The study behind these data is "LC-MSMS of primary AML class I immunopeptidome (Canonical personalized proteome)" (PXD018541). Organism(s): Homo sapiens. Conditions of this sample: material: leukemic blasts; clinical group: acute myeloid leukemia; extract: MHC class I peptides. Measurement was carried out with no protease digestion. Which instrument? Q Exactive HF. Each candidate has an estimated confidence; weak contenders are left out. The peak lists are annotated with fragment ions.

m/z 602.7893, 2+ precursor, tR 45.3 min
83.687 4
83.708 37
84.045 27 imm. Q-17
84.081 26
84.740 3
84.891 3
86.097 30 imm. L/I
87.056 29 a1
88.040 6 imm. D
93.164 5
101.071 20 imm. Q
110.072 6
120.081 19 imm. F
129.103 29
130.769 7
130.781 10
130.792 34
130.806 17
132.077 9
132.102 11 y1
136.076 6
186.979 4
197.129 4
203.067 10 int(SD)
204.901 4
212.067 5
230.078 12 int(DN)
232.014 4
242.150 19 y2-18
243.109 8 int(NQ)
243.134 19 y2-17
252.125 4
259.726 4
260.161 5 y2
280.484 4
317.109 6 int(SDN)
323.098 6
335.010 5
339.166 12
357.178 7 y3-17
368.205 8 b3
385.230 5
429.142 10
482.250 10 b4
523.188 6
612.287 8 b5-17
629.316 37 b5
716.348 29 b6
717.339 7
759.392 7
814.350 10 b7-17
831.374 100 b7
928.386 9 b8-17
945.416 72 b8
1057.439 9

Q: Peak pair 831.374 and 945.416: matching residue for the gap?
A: With a residue mass of 114.043, asparagine (N) matches the gap of 114.042.

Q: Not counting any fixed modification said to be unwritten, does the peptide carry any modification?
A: Nope.

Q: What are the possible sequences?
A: NPRNFSDNQL, probability 99%